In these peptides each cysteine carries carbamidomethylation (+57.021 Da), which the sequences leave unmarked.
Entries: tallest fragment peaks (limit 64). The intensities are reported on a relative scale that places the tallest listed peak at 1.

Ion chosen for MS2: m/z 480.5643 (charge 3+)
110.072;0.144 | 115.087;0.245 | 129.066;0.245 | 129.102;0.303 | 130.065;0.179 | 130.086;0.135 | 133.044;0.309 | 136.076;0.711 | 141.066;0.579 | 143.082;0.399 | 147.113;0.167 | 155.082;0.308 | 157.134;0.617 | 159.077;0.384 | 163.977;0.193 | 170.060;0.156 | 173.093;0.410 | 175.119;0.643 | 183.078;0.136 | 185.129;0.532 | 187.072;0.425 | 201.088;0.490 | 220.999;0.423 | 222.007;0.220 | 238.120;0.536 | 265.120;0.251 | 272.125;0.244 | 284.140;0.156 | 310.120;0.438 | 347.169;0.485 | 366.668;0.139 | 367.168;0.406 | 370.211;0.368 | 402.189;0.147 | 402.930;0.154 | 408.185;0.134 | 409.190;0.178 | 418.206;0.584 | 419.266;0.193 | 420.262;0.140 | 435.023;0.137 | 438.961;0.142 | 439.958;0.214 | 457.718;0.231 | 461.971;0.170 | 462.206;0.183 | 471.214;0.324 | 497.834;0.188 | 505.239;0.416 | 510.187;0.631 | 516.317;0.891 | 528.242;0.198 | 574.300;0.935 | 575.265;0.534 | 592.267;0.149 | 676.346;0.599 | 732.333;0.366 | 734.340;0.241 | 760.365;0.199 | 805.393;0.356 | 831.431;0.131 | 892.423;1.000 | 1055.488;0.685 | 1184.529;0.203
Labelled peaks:
- y8, 892.42
- y5, 516.32
- Y immonium, 136.08
- y9, 1055.49
- a2, 157.13
- y6, 676.35
- b2, 185.13
- int(PSGK), 370.21
- y7, 805.39
- C(cam) immonium, 133.04
- y1-H2O, 129.10
- int(AAE), 272.13
- y10, 1184.53
- y9^2, 528.24
- y4, 419.27
- y1, 147.11
- y1-NH3, 130.09
Best hit: IAAEYSECPSGKK, firm
Modifications: only the fixed ones
Molecular formula: C61H98N16O22S
Theoretical neutral mass: 1438.6762 Da
Error: -3.6 ppm
Intensity explained: 34%
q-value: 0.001
Protein match: Peptidyl-prolyl cis-trans isomerase (At1g26550, A0A178WE75)
Measured neutral mass: 1438.671 Da
Order taken from the database: I1-A2, S10-K12

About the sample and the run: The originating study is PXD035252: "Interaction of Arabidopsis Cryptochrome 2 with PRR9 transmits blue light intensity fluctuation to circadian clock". Origin (species): Arabidopsis thaliana. The sample: genotype: PRR9:PRR9-GFP transgenic; material: seedlings; treatment: blue light 40 µmol m-2 s-1; time: 5 h blue light from ZT0 (ZT5); medium: MS medium with 3% sucrose; extract: GFP-Trap immunoprecipitation of PRR9-GFP, on-bead trypsin digest. For digestion, trypsin was used. Which instrument and fragmentation? Orbitrap Fusion Lumos and HCD.